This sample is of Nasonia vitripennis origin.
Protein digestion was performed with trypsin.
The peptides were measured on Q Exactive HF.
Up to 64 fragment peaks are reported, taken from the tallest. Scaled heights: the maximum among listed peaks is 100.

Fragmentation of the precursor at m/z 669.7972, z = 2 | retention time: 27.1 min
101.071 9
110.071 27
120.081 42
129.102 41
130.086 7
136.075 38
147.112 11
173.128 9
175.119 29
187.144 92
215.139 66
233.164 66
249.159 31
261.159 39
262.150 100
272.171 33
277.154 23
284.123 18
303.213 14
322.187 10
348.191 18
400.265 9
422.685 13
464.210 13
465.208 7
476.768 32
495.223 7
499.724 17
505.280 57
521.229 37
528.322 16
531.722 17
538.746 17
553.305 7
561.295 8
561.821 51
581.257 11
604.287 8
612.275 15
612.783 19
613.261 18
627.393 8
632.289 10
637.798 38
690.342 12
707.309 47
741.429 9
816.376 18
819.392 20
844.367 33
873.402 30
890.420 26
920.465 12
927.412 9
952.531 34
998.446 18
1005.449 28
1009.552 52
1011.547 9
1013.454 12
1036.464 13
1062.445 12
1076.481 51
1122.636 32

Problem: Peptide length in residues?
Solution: 11 residues long.

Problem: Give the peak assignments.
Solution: 110.071 immonium H; 136.075 immonium Y; 175.119 y1; 249.159 a2; 262.150 y2; 277.154 b2; 348.191 b3; 422.685 y7++; 464.210 y4; 495.223 b4; 499.724 y9-CH4SO++; 521.229 y5; 531.722 y9++; 581.257 y10-CH4SO++; 604.287 a5; 613.261 y10++; 632.289 b5; 637.798 precursor-CH4SO++; 707.309 y6; 844.367 y7; 998.446 y9-CH4SO; 1062.445 y9

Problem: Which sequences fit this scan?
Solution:
- IYAM(ox)HWGSDSR (99%)
Probable co-eluting peptide: TILGPNNVQKPR (2+), giving 215.139 b2; 272.171 y2; 400.265 y3; 528.322 y4; 627.393 y5; 952.531 y8; 1009.552 y9; 1122.636 y10